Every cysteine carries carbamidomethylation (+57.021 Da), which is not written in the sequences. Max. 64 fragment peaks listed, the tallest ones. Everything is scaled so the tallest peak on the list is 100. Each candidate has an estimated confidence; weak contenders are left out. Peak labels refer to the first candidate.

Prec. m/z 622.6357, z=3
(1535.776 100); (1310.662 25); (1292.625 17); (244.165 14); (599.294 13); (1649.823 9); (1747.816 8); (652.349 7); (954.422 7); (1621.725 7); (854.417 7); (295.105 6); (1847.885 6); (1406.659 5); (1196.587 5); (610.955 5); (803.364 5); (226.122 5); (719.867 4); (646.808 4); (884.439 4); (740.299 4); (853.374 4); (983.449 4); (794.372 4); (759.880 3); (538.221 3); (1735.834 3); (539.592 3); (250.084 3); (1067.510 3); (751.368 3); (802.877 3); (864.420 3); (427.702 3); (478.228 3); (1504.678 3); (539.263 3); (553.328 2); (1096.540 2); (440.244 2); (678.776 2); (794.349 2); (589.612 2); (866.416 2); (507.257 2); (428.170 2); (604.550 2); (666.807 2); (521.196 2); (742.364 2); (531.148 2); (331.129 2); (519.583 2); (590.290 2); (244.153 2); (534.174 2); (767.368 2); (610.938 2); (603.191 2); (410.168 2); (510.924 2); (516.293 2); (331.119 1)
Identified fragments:
244.17 y2 +PK
652.35 y5 +HRD
767.37 y6 +D
854.42 y7 +S
427.70 y7(2+)
983.45 y8 +E
1096.54 y9 +I
599.29 y10(2+) +T
1310.66 y11 +L
719.87 y12(2+) +Q
1535.78 y13 +P
1649.82 y14 +N
331.13 b3 +ESN
428.17 b4 +P
590.29 y10-H2O(2+)
759.88 y13-NH3(2+)
410.17 b4-H2O
538.22 b5-H2O
866.42 b8-NH3
802.88 b14-H2O(2+)
803.36 b14-NH3(2+)
Putative peptide: ESNPQLTIESDHRDPK
Estimated confidence: near certain, 99%
Modifications: none; Elemental formula: C77H124N24O30; Theoretical neutral mass: 1864.8915 Da; Intensity explained: 58%; Backbone bonds with an ion: 11 of 15; Protein: NACHT domain-containing protein (A0A3Q1MRD1); Location: 709-724; Species: Bos taurus; Neutral mass: 1864.885 Da

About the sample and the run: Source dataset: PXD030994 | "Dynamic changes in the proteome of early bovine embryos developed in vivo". Sample source (organism): Bos taurus. Digestion: trypsin. Instrument = timsTOF Pro.